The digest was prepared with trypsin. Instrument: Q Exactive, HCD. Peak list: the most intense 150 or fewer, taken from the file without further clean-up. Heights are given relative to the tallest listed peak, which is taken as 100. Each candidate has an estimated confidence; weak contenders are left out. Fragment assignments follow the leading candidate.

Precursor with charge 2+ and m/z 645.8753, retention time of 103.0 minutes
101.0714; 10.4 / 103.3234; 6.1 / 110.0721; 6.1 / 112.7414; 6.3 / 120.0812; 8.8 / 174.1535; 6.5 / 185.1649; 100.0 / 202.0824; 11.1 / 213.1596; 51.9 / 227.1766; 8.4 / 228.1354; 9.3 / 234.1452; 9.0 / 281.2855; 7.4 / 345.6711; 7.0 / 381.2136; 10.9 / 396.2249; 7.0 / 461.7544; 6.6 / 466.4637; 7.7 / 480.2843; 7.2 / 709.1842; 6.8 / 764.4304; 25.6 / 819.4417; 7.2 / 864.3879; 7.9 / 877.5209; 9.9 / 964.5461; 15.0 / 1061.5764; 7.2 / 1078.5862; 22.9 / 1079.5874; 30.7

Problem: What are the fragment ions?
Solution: 185.1649 a2, 213.1596 b2, 1079.5874 y10 isotope, 764.4304 y7, 1078.5862 y10, 964.5461 y9, 202.0824 int NS, 381.2136 y3, 877.5209 y8, 228.1354 int LN, 234.1452 y2, 120.0812 immonium F, 480.2843 y4, 396.2249 b4-H2O

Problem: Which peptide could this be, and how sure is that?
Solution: VLNSINVAVFSK
Assignment confidence: 99%
Other possibilities: none in contention